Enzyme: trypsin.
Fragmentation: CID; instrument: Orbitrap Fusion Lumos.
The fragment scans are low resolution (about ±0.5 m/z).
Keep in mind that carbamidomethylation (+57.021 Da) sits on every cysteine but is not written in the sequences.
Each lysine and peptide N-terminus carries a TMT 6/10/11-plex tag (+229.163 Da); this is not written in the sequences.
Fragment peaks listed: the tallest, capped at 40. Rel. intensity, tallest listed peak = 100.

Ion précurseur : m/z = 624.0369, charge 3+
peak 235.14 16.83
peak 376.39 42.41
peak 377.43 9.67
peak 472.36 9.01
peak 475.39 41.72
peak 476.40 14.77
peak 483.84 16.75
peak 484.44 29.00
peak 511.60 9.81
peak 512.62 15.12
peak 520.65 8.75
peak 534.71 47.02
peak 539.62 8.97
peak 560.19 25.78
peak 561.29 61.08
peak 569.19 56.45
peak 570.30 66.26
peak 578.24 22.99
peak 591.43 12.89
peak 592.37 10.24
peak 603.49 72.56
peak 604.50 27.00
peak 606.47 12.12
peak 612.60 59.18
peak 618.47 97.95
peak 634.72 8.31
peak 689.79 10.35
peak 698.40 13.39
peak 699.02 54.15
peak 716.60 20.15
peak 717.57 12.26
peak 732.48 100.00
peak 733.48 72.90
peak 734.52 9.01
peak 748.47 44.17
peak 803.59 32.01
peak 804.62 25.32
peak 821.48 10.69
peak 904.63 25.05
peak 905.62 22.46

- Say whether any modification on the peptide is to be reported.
  Nope.

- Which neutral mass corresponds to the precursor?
  1869.089 Da, calculated as (m/z − 1.00728) × 3.

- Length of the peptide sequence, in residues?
  12 residues.

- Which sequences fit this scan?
  QNFIPHTSLQVK - 0.99

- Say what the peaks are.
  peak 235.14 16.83 unknown
peak 376.39 42.41 y1
peak 377.43 9.67 y1 13C
peak 472.36 9.01 b2
peak 475.39 41.72 y2
peak 476.40 14.77 y2 13C
peak 483.84 16.75 b6++
peak 484.44 29.00 unknown
peak 511.60 9.81 unknown
peak 512.62 15.12 unknown
peak 520.65 8.75 unknown
peak 534.71 47.02 b7++
peak 539.62 8.97 unknown
peak 560.19 25.78 unknown
peak 561.29 61.08 unknown
peak 569.19 56.45 unknown
peak 570.30 66.26 y8++
peak 578.24 22.99 b8++
peak 591.43 12.89 a3
peak 592.37 10.24 unknown
peak 603.49 72.56 y3
peak 604.50 27.00 y3 13C
peak 606.47 12.12 unknown
peak 612.60 59.18 unknown
peak 618.47 97.95 prec-H2O+++
peak 634.72 8.31 b9++
peak 689.79 10.35 unknown
peak 698.40 13.39 b10++
peak 699.02 54.15 unknown
peak 716.60 20.15 y4
peak 717.57 12.26 y4 13C
peak 732.48 100.00 b4
peak 733.48 72.90 unknown
peak 734.52 9.01 unknown
peak 748.47 44.17 unknown
peak 803.59 32.01 y5
peak 804.62 25.32 unknown
peak 821.48 10.69 unknown
peak 904.63 25.05 y6
peak 905.62 22.46 unknown

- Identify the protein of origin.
  Retroelement silencing factor 1 (RESF1, Q9HCM1), residues 234 to 245.